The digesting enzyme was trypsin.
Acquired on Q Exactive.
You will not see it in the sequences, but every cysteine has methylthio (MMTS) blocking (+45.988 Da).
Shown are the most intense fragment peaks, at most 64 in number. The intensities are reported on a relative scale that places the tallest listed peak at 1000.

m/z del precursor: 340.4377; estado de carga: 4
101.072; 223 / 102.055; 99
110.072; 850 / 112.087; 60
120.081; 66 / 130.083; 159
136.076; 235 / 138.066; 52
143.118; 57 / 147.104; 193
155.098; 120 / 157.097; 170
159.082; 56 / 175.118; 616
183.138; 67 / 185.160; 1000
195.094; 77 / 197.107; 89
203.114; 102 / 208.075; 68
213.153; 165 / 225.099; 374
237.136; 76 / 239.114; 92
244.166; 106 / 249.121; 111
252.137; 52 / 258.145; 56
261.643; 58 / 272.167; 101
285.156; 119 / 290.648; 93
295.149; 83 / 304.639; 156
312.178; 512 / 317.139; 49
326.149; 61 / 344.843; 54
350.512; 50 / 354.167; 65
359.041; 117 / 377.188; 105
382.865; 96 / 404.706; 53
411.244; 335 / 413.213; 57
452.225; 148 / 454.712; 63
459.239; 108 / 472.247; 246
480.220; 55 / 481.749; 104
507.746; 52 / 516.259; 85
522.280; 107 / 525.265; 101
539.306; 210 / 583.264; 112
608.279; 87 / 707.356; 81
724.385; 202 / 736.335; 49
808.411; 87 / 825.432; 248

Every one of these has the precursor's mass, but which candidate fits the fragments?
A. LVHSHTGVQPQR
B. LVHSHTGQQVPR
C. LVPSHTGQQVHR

C

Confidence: almost certain
Annotation:
175.118 → y1
312.178 → y2
411.244 → y3
539.306 → y4
724.385 → y6
825.432 → y7
481.749 → y8++
525.265 → y9++
350.512 → y9+++
382.865 → y10+++
295.149 → y2-NH3
522.280 → y4-NH3
261.643 → y4-NH3++
707.356 → y6-NH3
808.411 → y7-NH3
404.706 → y7-NH3++
516.259 → y9-H2O++
225.099 → internal-SH
237.136 → internal-VH
239.114 → internal-HT
413.213 → internal-GQQV
480.220 → internal-PSHTG
608.279 → internal-PSHTGQ
101.072 → Imm-Q
110.072 → Imm-H
112.087 → Imm-R-NH3